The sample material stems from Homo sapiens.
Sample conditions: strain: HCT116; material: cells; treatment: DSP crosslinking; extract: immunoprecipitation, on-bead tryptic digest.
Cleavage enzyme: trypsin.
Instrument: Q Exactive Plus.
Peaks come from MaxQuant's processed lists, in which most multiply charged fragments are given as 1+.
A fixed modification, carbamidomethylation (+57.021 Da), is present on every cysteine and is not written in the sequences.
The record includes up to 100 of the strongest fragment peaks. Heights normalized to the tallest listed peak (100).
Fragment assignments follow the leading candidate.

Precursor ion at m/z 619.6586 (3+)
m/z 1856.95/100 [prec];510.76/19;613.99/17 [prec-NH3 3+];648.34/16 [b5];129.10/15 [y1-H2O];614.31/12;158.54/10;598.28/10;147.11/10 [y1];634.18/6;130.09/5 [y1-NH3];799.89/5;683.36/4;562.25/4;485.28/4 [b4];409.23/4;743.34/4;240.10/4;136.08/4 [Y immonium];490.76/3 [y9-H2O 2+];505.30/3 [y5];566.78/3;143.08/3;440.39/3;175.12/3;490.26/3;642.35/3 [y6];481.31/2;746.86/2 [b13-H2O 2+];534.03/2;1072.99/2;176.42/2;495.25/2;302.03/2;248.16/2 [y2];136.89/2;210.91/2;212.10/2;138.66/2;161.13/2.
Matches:
- RLSQYPNENLHSAVTK | 90%
Formula: C80H129N25O26
Error: -0.0 ppm
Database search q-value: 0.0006